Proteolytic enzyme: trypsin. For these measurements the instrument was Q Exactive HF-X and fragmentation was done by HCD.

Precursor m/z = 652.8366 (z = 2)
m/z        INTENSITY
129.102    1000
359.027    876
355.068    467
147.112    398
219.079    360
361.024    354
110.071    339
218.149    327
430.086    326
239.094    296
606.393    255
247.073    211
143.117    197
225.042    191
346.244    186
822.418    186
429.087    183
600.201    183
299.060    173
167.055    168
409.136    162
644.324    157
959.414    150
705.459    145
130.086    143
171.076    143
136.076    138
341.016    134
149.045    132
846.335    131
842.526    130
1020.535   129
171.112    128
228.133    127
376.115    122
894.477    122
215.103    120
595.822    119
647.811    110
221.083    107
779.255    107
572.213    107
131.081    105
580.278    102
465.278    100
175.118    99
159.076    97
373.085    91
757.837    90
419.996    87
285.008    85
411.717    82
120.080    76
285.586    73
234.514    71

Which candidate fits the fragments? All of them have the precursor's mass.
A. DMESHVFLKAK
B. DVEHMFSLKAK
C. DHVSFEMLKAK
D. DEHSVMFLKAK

Which one? A, DMESHVFLKAK.

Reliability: 0.99
Identified fragments:
ion	m/z
y_1	147.112
y_2	218.149
y_3	346.244
y_5	606.393
y_6	705.459
y_7	842.526
y_8^2	465.278
b_2	247.073
b_3	376.115
b_5	600.201
b_7	846.335
b_8	959.414
y_1-18	129.102
y_1-17	130.086
a_2	219.079
a_5	572.213
p-17^2	644.324
Imm-H	110.071
Imm-F	120.080